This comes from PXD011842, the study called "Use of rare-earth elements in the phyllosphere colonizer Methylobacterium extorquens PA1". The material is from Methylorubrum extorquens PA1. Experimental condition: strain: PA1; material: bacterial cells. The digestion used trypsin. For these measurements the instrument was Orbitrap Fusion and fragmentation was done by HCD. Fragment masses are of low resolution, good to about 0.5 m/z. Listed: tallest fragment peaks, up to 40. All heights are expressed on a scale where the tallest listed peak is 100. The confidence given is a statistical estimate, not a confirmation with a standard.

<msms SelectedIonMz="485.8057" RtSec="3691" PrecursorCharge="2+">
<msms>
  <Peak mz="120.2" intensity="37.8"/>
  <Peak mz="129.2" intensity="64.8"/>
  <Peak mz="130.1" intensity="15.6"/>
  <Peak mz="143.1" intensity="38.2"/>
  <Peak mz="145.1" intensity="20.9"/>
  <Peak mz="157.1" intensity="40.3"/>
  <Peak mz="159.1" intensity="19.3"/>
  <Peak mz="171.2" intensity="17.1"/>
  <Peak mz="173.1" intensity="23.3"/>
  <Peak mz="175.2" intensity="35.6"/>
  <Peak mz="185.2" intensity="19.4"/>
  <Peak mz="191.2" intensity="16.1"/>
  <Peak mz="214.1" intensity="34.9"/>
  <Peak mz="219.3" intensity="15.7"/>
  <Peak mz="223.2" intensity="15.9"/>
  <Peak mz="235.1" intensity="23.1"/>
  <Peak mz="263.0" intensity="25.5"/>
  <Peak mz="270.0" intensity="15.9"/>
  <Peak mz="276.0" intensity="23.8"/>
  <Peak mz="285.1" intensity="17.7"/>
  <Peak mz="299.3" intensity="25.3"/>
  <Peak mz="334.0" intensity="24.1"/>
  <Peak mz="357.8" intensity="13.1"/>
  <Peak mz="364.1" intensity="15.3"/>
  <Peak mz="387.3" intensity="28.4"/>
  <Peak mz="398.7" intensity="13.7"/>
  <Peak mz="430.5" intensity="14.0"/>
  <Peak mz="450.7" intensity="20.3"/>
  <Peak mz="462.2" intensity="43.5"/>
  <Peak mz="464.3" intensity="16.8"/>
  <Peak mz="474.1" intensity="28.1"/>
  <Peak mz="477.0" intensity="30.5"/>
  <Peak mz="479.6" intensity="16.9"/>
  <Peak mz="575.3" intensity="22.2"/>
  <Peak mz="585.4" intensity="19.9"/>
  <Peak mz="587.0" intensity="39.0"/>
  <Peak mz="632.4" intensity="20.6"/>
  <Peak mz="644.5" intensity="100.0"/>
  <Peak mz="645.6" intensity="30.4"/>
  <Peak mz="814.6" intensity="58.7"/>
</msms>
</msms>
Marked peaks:
644.5,y6
129.2,a2
814.6,y8
157.1,b2
175.2,y1
214.1,b3
477.0,parent-H2O++
645.6,y6 isotope
387.3,y3
299.3,a4
Call: GVGLGLSIVR (confidence 99%)
Modified residues: none
Matched intensity: 41%
Backbone bonds with an ion: 5 of 9